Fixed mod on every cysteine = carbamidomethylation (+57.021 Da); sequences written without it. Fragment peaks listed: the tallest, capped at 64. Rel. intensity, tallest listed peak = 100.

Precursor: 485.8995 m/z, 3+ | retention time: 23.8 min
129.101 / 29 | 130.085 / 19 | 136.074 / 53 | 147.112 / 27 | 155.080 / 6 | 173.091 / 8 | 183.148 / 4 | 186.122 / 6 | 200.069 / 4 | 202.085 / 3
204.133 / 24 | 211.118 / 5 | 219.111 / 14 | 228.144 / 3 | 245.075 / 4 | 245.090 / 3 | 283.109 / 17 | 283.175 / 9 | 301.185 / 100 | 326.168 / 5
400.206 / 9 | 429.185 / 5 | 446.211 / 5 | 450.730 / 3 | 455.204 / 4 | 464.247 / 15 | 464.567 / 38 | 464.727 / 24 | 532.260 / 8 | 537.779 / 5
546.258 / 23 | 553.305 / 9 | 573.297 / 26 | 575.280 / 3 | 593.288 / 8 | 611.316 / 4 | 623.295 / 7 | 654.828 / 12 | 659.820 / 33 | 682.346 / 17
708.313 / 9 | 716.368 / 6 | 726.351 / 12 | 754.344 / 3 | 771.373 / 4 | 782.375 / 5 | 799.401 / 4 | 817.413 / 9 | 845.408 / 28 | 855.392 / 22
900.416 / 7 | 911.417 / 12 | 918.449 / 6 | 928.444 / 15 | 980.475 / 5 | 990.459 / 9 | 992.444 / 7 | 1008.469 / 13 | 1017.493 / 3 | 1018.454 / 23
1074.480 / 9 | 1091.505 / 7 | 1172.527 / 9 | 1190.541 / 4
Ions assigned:
y1 147.112
y2 204.133
y3 301.185
y4 464.247
y5 593.288
y6 708.313
y8 918.449
y9++ 537.779
y10++ 573.297
y11++ 654.828
b8 992.444
y1-H2O 129.101
y1-NH3 130.085
y2-H2O 186.122
y3-H2O 283.175
y5-H2O 575.280
b7-CH4SO 799.401
b8-CH4SO 928.444
b9-CH4SO 1091.505
a2 283.109
prec-CH4SO+++ 464.567
PG internal 155.080
AR internal 228.144
DE internal 245.075
PID internal 326.168
imm Y 136.074
Leading candidate: M(ox)YARPIDEYPGK (confident)
Modified residues: oxidation on M1
Formula: C65H98N16O20S
Cleavages seen: 10 of 11
Species: Flavobacterium johnsoniae
Order not fixed by the main ion series: P5-I6

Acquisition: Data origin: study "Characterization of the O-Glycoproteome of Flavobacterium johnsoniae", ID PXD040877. The sample was prepared from Flavobacterium johnsoniae UW101. Recorded for this sample: strain: UW101; material: soluble fraction; extract: SDS-PAGE gel bands, trypsin digest. For digestion, trypsin was used. Acquisition instrument: Orbitrap Fusion Lumos.